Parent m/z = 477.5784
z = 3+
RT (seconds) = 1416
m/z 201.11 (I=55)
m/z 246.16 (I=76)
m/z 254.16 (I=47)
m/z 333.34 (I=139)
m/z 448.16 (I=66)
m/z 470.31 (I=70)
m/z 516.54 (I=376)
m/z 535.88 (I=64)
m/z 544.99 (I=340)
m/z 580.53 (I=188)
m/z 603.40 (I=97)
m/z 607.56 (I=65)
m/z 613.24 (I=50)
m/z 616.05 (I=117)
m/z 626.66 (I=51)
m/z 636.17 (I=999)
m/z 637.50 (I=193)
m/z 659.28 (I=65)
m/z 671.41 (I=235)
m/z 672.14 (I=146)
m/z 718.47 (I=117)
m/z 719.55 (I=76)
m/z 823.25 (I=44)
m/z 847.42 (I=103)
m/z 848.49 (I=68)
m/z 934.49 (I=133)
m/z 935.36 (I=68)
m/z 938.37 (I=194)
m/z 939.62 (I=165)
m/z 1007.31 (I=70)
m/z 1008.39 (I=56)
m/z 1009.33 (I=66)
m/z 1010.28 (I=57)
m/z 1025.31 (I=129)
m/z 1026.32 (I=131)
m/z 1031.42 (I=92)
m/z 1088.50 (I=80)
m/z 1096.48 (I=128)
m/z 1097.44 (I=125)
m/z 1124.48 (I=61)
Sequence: LSAAGPSEDSNVRK (99%)
Molecular formula: C58H99N19O23 | Matched intensity: 37% | Measured neutral mass: 1429.713 Da
Annotation: 201.11 = b2, 254.16 = b3-H2O, 516.54 = y9++ or y4, 535.88 = y10-H2O++, 544.99 = y10++, 580.53 = y11++, 603.40 = y5, 616.05 = y12++, 659.28 = y13++, 718.47 = y6, 847.42 = y7, 848.49 = y7 isotope, 934.49 = y8, 935.36 = y8 isotope, 1031.42 = y9, 1088.50 = y10

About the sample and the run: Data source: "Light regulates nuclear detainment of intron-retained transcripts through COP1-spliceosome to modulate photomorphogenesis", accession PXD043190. Sample source (organism): Arabidopsis thaliana. Sample conditions: genotype: DCS5 overexpression (YFP tag); treatment: immunoprecipitation bait DCS5 (YFP tag). For digestion, trypsin was used. Measured on Orbitrap Fusion (HCD). Fragment tolerance: 0.5 m/z.